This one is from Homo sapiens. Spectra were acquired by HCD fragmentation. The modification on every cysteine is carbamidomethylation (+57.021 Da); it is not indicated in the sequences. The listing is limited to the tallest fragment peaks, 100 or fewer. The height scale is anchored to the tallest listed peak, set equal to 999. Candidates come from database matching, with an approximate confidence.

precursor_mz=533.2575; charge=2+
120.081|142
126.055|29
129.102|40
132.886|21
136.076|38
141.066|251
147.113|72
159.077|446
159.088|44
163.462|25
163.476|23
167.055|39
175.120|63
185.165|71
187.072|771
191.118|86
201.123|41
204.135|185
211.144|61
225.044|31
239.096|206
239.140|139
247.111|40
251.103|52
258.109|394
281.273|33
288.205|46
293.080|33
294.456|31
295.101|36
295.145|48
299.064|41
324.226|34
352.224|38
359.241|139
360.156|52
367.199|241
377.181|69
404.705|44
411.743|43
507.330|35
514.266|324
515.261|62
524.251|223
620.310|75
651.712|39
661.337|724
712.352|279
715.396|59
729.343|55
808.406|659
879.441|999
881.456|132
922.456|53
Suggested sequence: GEAFFFYGK
Chance of being right: 99%
Mods: none
Theoretical neutral mass: 1064.4967 Da
Precursor mass error: +3.5 ppm
Matched intensity: 67%
Organism: Homo sapiens
Observed mass: 1064.500 Da
Fragment ions:
immonium F	120.081
y1-H2O	129.102
immonium Y	136.076
y1	147.113
a2	159.077
b2	187.072
y2	204.135
b3	258.109
int. FF	295.145
y3	367.199
y6^2	404.705
y4	514.266
parent-H2O^2	524.251
y5	661.337
y6	808.406
y7	879.441